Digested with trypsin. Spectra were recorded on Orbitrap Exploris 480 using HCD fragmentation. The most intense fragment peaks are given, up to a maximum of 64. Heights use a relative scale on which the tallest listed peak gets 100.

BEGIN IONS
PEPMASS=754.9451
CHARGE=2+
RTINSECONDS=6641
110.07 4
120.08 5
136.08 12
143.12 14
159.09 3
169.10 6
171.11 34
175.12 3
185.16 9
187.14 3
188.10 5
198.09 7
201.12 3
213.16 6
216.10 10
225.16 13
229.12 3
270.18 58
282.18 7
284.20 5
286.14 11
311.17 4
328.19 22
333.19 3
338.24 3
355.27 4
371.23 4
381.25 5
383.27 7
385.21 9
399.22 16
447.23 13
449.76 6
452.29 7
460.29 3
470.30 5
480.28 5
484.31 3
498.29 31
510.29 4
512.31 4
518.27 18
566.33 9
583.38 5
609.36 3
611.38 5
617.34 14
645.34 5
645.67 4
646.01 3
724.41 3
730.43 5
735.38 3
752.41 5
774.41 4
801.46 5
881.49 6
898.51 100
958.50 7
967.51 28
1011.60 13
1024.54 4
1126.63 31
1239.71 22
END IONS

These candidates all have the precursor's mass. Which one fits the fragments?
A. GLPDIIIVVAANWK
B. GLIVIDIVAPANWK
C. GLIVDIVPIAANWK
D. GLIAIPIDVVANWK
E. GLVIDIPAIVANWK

GLVIDIPAIVANWK, labeled E. For the b and y ions, the match counts are 5 for A, 10 for B, 12 for C, 6 for D and 16 for E.

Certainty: 99%
Peak assignments: {"a2": 143.12, "imm W": 159.09, "int(PA)": 169.10, "b2": 171.11, "int(LV-CO)": 185.16, "int(ID-CO)": 201.12, "int(LV)": 213.16, "int(ID)": 229.12, "b3": 270.18, "int(IPA)": 282.18, "int(AIV)": 284.20, "int(VID)": 328.19, "y2": 333.19, "a4": 355.27, "b4": 383.27, "y3": 447.23, "y8^2": 449.76, "int(PAIVA)": 452.29, "a5": 470.30, "b5-H2O": 480.28, "b5": 498.29, "y4": 518.27, "int(PAIVAN)": 566.33, "a6": 583.38, "b6": 611.38, "y5": 617.34, "y6": 730.43, "y7": 801.46, "y8-NH3": 881.49, "y8": 898.51, "y9": 1011.60, "y10": 1126.63, "y11": 1239.71}